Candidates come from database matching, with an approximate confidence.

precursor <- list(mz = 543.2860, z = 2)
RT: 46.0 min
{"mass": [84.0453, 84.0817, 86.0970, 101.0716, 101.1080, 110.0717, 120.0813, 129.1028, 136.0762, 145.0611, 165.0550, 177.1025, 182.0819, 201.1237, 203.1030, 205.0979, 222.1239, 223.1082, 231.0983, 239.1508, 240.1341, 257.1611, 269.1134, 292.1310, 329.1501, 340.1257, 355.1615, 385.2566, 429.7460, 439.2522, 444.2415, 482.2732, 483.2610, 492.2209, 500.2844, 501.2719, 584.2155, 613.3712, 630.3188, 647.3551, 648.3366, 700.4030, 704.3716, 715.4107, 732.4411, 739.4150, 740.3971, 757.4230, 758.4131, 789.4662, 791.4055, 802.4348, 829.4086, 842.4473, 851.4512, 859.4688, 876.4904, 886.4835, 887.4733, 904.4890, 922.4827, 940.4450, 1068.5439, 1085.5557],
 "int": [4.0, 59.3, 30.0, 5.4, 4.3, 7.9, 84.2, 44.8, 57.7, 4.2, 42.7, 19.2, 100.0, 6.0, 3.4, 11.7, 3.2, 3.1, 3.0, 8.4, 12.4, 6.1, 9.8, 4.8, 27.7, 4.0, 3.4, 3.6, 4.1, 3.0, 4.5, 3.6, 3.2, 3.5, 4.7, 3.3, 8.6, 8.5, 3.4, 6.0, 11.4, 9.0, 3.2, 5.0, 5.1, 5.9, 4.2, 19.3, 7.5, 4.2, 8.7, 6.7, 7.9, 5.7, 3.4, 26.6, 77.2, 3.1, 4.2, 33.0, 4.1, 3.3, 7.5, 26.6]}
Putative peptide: KQKDLSGFY [99%]
Formula: C50H76N12O15
Theoretical neutral mass: 1084.5553 Da
Mass error: +2.0 ppm
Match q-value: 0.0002
Protein match: Nuclear speckle splicing regulatory protein 1 (NSRP1, Q9H0G5)
Residues: 176-184
Species: Homo sapiens
Observed mass: 1084.557 Da
Assignments: 182.08 is y1, 120.08 is immonium F, 876.49 is a8, 84.08 is immonium K-NH3, 136.08 is immonium Y, 904.49 is b8, 86.10 is immonium L/I, 329.15 is y2, 757.42 is b7, 177.10 is internal GF-CO, 240.13 is b2-NH3, 205.10 is internal GF, 700.40 is b6, 613.37 is b5, 239.15 is b2-H2O, 829.41 is y7, 257.16 is b2, 201.12 is internal LS, 739.42 is b7-H2O, 101.07 is immonium Q, 292.13 is internal SGF, 500.28 is b4, 101.11 is a1, 740.40 is b7-NH3, 887.47 is b8-NH3, 145.06 is internal SG, 84.05 is immonium Q-NH3, 482.27 is b4-H2O, 385.26 is b3, 940.45 is y8-NH3, 483.26 is b4-NH3, 886.48 is b8-H2O

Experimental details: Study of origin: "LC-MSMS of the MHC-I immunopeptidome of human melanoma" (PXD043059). Sample from Homo sapiens. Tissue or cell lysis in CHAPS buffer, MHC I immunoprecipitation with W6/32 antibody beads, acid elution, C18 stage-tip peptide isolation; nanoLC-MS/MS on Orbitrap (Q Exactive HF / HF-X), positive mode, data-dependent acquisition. No protease was added before measurement.